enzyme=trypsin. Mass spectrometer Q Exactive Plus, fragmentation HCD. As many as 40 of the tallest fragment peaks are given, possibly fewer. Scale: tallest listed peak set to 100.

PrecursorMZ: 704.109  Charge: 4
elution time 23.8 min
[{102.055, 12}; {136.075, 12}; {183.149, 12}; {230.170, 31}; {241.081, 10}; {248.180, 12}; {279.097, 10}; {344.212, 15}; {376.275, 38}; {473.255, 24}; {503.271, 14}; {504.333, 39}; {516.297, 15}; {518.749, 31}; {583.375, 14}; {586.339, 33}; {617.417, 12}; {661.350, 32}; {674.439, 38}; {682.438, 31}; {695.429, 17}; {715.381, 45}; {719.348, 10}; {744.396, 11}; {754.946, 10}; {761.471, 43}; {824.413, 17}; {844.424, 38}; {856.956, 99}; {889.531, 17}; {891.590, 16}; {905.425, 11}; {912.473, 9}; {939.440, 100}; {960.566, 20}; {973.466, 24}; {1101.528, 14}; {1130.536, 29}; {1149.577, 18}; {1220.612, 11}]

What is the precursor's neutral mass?
It is 2812.407 Da, since (m/z − 1.00728) × 4 gives that value.

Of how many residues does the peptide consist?
The peptide has 19 residues.

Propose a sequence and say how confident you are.
[+229.1629]-DQLEEEQPQK[+229.1629]PQWTDAWAR (firm)

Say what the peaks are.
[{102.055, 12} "immonium E"; {136.075, 12} "n/a"; {183.149, 12} "n/a"; {230.170, 31} "intact tag"; {241.081, 10} "n/a"; {248.180, 12} "n/a"; {279.097, 10} "n/a"; {344.212, 15} "n/a"; {376.275, 38} "n/a"; {473.255, 24} "b2"; {503.271, 14} "y4"; {504.333, 39} "n/a"; {516.297, 15} "n/a"; {518.749, 31} "n/a"; {583.375, 14} "int(PQK[+229.1629])"; {586.339, 33} "b3"; {617.417, 12} "n/a"; {661.350, 32} "n/a"; {674.439, 38} "n/a"; {682.438, 31} "n/a"; {695.429, 17} "n/a"; {715.381, 45} "b4"; {719.348, 10} "y6"; {744.396, 11} "y10 2+"; {754.946, 10} "n/a"; {761.471, 43} "n/a"; {824.413, 17} "n/a"; {844.424, 38} "b5"; {856.956, 99} "y12 2+"; {889.531, 17} "n/a"; {891.590, 16} "n/a"; {905.425, 11} "y7"; {912.473, 9} "y13-NH3 2+"; {939.440, 100} "n/a"; {960.566, 20} "n/a"; {973.466, 24} "b6"; {1101.528, 14} "b7"; {1130.536, 29} "y9"; {1149.577, 18} "n/a"; {1220.612, 11} "n/a"]

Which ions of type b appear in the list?
b2, b3, b4, b5, b6 and b7.

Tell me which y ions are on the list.
y4, y6, y7, y9, y10 and y12.

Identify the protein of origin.
Meiotically up-regulated protein Msb1/Mug8 domain-containing protein (CTHT_0057410, G0SCJ0, Chaetomium thermophilum), residues 21 to 39.